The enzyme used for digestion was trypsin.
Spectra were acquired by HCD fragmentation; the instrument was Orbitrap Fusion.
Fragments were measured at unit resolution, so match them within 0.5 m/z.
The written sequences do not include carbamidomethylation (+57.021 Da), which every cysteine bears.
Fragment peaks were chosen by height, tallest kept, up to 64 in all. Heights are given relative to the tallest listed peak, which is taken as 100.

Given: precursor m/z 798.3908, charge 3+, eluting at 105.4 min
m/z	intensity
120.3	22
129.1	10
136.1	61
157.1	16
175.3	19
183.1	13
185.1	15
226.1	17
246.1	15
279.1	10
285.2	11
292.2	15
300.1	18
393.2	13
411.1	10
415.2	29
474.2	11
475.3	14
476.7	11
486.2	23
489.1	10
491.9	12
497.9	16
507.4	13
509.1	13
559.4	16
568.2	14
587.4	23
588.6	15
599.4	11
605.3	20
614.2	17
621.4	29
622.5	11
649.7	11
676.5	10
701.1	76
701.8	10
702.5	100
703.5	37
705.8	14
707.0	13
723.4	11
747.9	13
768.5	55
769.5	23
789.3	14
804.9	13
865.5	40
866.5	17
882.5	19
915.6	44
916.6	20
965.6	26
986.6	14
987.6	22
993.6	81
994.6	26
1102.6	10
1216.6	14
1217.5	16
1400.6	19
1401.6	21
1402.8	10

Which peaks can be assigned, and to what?
y1 at 175.3 | y2 at 246.1 | y3 at 393.2 | y5 at 621.4 | y6 at 768.5 | y7 at 915.6 | y8 at 986.6 | y10 at 1216.6 | y12 at 1400.6 | y12++ at 701.1 | b5 at 587.4 | b6 at 702.5 | b7 at 865.5 | b8 at 993.6 | a5 at 559.4 | a8 at 965.6 | imm. F at 120.3 | imm. Y at 136.1 | y5 isotope at 622.5 | b6 isotope at 703.5 | y6 isotope at 769.5 | b7 isotope at 866.5 | y7 isotope at 916.6 | b8 isotope at 994.6

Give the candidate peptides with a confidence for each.
RLGFLDYQPSDDAFFDLFAR, very strong

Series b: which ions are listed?
b5, b6, b7 and b8.

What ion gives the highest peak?
Ion b6 is the peak at m/z 702.5: the first 6 residues (RLGFLD), charge 1+.

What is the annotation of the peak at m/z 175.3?
mz=175.3; ion=y1; description=the last residue (R), charge 1+

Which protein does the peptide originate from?
SDR family oxidoreductase (KEC54_22295, A0AAX3WGC9), residues 326 to 345; the same sequence is also encoded elsewhere (other genes: 1).